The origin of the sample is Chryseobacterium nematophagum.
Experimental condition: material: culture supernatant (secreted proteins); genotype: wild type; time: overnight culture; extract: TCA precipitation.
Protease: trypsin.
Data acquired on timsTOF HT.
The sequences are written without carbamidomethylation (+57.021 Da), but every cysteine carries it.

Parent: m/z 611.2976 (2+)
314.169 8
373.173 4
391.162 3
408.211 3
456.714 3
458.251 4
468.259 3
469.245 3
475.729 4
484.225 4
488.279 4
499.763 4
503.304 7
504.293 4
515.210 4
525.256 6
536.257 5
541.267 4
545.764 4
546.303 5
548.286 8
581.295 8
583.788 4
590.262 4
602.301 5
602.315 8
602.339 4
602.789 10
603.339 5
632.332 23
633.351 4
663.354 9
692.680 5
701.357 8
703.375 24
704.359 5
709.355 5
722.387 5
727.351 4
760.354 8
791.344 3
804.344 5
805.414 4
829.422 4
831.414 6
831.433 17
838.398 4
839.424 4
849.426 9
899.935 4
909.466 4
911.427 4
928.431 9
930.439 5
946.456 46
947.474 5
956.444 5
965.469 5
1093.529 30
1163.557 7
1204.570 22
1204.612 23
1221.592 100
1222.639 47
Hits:
#1 GAFDQAEAEKR, 99%
Elemental formula: C51H80N16O19 | Calculated mass: 1220.5786 Da | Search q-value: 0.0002 | Protein match: Small ribosomal subunit protein bS16 (rpsP, A0A3M7LAQ3) | Residues: 92-102 | Order not shown by the fragments: G1-A2, E7-R11
What each peak is: {"b_4": 391.162, "b_6": 590.262, "precursor-NH3++": 602.789, "y_5": 632.332, "y_6": 703.375, "y_7": 831.433, "y_8": 946.456, "y_9": 1093.529, "precursor": 1221.592}